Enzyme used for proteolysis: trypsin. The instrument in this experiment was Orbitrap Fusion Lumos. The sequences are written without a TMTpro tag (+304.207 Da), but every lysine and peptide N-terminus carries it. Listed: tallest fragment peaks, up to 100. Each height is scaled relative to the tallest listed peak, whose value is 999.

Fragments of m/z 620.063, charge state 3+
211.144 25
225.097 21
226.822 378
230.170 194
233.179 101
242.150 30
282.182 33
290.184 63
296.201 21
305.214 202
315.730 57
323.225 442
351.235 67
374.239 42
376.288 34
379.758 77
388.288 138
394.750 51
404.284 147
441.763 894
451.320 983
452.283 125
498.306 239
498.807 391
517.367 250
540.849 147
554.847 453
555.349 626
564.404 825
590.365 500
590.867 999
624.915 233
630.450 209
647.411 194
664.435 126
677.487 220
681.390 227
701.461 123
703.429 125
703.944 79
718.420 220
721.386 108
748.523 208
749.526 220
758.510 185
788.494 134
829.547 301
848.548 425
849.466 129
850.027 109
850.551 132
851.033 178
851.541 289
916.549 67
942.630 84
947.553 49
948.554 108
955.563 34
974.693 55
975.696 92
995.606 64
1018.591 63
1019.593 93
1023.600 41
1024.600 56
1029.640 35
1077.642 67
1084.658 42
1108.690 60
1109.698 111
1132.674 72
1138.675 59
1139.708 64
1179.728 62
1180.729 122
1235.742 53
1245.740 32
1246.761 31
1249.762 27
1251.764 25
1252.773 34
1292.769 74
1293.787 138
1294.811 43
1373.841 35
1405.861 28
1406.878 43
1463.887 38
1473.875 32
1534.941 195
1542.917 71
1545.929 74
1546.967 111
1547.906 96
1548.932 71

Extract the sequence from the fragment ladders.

The precursor appears at m/z 620.063 with charge 3+; its neutral mass is 1857.167 Da.

y ladder as read from the C-terminus, with water plus a proton (19.018) as the base:
y1 451.320: +432.302 = K(+304.21)
y2 564.404: +113.084 = L/I
y3 701.461: +137.057 = H
y4 788.494: +87.033 = S
y5 916.549: +128.055 = Q
y6 1029.640: +113.091 = L/I
Mass difference, last y ion to MH+: 828.53 = a gap, left open

The b ions, taken from the N-terminus, build up from a proton (1.007):
b1 404.284: +403.277 = V with the terminal +304.21
b2 517.367: +113.083 = L/I
b3 630.450: +113.083 = L/I
b4 758.510: +128.060 = Q
b5 829.547: +71.037 = A
b6 942.630: +113.083 = L/I

Match: VLLQAIQSHLK, calculated mass 1857.170 Da. The masses do not tell L from I, so that choice is not read from the ladders.

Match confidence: 99%
Peak labels:
mz,ion
305.21,cleaved tag
351.24,y3²⁺
376.29,a1
394.75,y4²⁺
404.28,b1
451.32,y1
517.37,b2
564.40,y2
630.45,b3
701.46,y3
758.51,b4
788.49,y4
829.55,b5
916.55,y5
942.63,b6
1029.64,y6
1139.71,b8-H2O